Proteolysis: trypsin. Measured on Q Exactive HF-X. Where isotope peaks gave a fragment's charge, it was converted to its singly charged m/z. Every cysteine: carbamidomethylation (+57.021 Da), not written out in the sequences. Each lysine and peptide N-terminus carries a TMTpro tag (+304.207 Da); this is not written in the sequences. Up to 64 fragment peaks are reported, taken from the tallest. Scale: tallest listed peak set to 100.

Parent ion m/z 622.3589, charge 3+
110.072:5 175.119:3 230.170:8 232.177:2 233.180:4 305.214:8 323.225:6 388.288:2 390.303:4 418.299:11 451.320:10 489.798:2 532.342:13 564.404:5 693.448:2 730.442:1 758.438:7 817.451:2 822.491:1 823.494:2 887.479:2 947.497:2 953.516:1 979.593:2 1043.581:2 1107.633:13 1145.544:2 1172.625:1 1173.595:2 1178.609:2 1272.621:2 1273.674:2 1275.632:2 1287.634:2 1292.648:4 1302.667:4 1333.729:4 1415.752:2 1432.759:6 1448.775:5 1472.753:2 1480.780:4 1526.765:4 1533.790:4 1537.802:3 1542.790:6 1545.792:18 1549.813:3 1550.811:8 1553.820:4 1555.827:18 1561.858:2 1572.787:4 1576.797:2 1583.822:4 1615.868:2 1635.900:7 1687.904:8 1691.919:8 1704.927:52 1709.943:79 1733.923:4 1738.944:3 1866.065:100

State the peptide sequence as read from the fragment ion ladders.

With a charge of 3+, the precursor at m/z 622.3589 amounts to 1864.055 Da as a neutral molecule.

y ladder as read from the C-terminus, with water plus a proton (19.018) as the base:
y1 451.320: +432.302 = K(+304.21)
y2 564.404: +113.084 = L/I
y3 693.448: +129.044 = E
y4 822.491: +129.043 = E
y6 1107.633: +285.142 = possibly E + R, or V + W
y8 1333.729: +226.096 = possibly E + P
Gap between the last y ion and the whole peptide (MH+): 531.33 = possibly A + R, or L/I + N, or Q + V, after taking off the terminal +304.21

b ions read from the N-terminal end; the starting point is a proton (1.007):
b1 418.299: +417.292 = L/I with the terminal +304.21
b2 532.342: +114.043 = N
b4 758.438: +226.096 = possibly E + P
b5 887.479: +129.041 = E
b6 1043.581: +156.102 = R
b7 1172.625: +129.044 = E
Last b ion to MH+ minus water: 674.43 = a gap, not read here

Combined: LN[gap 226.096]EREELK. These steps give only the mass of each gap. Read L as L or I.

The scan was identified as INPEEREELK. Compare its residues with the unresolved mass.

Gap 226.096 -> PE (226.095)
Peptide mass: 1864.055 Da (calculated).

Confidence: very high
Ions assigned:
ion	m/z
cleaved tag	305.214
a1	390.303
b1	418.299
y1	451.320
y5 2+	489.798
b2	532.342
y2	564.404
y3	693.448
a4	730.442
b4	758.438
y4	822.491
y4 isotope	823.494
b5	887.479
b6	1043.581
y6	1107.633
b7	1172.625
y8	1333.729